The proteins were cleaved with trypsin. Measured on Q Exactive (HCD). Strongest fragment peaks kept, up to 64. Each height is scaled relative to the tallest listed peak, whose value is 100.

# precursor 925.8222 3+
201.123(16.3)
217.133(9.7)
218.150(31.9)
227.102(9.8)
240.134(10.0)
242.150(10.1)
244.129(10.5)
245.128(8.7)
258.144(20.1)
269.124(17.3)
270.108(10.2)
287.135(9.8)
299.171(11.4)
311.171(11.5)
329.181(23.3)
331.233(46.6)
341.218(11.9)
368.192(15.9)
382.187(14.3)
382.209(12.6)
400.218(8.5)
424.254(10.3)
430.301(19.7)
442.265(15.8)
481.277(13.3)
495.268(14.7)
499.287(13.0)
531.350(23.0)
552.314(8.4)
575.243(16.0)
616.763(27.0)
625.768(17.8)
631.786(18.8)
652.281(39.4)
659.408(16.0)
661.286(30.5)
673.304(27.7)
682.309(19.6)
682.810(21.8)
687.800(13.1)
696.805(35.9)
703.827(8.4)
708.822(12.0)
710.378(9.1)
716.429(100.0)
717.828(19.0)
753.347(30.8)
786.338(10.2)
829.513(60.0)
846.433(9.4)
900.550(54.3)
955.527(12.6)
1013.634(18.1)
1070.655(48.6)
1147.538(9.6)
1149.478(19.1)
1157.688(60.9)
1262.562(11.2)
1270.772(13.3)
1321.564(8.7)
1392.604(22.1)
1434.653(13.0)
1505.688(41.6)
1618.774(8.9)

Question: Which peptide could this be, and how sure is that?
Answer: IPFHPFC[Carbamidomethyl]TFDTAAISGLALGQTVLAK
Match confidence: 0.99

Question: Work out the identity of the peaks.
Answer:
716.429,y7
1157.688,y12
829.513,y8
900.550,y9
1070.655,y11
331.233,y3
1505.688,b13
218.150,y2
753.347,b13(2+)
673.304,b11-18(2+)
329.181,internal QTV
531.350,y5
682.810,b11(2+)+i
258.144,internal ISG
430.301,y4
682.309,b11(2+)
717.828,b12(2+)
631.786,b10(2+)
1013.634,y10
269.124,internal GQT-18
201.123,y2-17
659.408,y6
442.265,y9-17(2+)
495.268,b4
382.187,internal PFH
1270.772,y13
1434.653,b12
708.822,b12-18(2+)
311.171,internal QTV-18
299.171,internal LGQ
1262.562,b10
244.129,internal TAA
786.338,internal PFHPFC[Carbamidomethyl]
242.150,internal GLA
240.134,internal ISG-18
287.135,internal GQT
217.133,internal PF-28
1147.538,b9
1618.774,b14
245.128,internal PF
400.218,internal LGQT

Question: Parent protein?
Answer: Ribonuclease T (rnt, B6ENQ3), residues 142 to 167.

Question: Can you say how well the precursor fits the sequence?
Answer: Error in ppm: -0.6 (calculated m/z 925.8228).

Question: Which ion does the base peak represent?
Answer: The identity of the m/z 716.429 peak is y7: the last 7 residues (GQTVLAK), charge 1+.